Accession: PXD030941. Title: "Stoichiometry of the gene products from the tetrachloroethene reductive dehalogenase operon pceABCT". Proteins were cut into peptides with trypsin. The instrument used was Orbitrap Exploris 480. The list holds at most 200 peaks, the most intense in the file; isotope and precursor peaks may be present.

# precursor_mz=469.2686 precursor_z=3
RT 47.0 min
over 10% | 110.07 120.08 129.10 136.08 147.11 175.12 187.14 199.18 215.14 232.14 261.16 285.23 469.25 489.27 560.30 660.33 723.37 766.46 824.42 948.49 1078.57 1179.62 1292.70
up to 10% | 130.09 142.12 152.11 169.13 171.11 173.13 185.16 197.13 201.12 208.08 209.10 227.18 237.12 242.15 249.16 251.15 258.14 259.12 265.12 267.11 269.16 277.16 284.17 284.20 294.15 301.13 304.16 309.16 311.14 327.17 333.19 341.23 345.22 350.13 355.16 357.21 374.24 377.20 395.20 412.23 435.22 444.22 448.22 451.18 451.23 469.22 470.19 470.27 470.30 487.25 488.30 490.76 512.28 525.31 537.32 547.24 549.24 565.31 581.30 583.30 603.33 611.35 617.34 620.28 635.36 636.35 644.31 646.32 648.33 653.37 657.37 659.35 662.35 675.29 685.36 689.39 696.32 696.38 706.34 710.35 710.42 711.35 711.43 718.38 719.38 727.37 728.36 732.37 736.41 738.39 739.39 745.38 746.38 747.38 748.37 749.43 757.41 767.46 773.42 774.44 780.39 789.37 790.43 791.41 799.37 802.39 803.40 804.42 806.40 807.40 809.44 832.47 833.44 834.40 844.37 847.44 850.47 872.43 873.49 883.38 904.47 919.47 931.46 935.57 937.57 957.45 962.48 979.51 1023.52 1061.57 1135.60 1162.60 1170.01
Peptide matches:
1) LITVEHIRPDGR (99%)
Molecular formula: C61H104N20O18
Share of listed intensity explained: 26%
Backbone bonds with an ion: 9 of 11
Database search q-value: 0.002
Neutral mass: 1404.784 Da
Stretches of unproven order: I7-R8, P9-D10
Peak labels:
imm. H: 110.07
y(1): 175.12
a(2): 199.18
b(2): 227.18
y(2): 232.14
y(6)^2+: 357.21
y(4): 444.22
y(5)-17: 583.30
y(6)-17: 696.38
y(7)-17: 833.44
y(7): 850.47
y(8)-17: 962.48
y(8): 979.51
y(9): 1078.57
y(10)-17: 1162.60
y(10): 1179.62
y(11): 1292.70
Likely also present: LTYADINK (2+, m/z 469.25): y(1) 147.11, b(2) 215.14, y(2) 261.16, y(3) 374.24, y(4) 489.27, y(5) 560.30, y(6) 723.37, y(7) 824.42